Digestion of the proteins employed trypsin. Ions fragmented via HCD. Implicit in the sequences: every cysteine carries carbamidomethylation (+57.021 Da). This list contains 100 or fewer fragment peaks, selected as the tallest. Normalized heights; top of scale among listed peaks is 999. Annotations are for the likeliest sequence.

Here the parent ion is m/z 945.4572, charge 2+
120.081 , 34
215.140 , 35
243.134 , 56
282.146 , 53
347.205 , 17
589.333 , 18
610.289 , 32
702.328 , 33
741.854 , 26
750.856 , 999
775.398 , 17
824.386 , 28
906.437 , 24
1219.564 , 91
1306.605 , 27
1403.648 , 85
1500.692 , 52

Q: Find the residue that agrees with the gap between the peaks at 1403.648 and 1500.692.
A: The residue matching the gap of 97.044 is proline (P), residue mass 97.053.

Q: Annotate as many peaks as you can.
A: 120.081 [imm. F] | 215.140 [a2] | 243.134 [b2] | 282.146 [int(PPS)] | 347.205 [y3] | 589.333 [y5] | 610.289 [y11²⁺] | 702.328 [y13²⁺] | 741.854 [y14-H2O²⁺] | 750.856 [y14²⁺] | 775.398 [y7] | 824.386 [y15²⁺] | 906.437 [y8] | 1219.564 [y11] | 1306.605 [y12] | 1403.648 [y13] | 1500.692 [y14]

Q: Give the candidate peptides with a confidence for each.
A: ELFPPSPSEMGELEATR
Conf.: near certain, 99%

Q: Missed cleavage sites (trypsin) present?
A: Missed sites: 0.